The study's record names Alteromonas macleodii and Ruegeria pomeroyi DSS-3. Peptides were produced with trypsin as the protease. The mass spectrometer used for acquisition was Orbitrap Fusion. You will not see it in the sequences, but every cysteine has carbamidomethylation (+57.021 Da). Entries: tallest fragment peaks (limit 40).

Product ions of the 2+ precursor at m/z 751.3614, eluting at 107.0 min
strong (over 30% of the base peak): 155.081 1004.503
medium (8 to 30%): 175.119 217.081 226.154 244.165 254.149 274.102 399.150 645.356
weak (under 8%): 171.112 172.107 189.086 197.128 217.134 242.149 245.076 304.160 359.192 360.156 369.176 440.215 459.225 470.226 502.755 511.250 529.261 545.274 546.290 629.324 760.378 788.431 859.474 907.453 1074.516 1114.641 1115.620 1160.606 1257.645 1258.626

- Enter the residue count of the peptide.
  The peptide is 13 residues long.

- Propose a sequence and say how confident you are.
  DEPGVPFDVLEER
ID confidence: 99%
Also possible: none found

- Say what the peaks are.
  175.119 is y1+, 304.160 is y2+, 546.290 is y4+, 645.356 is y5+, 760.378 is y6+, 907.453 is y7+, 1004.503 is y8+, 502.755 is y8++, 1257.645 is y11+, 629.324 is y11++, 245.076 is b2+, 399.150 is b4+, 529.261 is y4-NH3+, 217.081 is a2+, 155.081 is PG internal, 197.128 is VP internal, 254.149 is PGV internal, 360.156 is PFD internal, 459.225 is VPFD internal

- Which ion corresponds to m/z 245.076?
  m/z: 245.076 | Ion: b2+ | Description: the first 2 residues (DE), charge 1+

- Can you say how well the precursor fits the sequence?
  The error is -0.9 ppm, given a calculated m/z of 751.3621.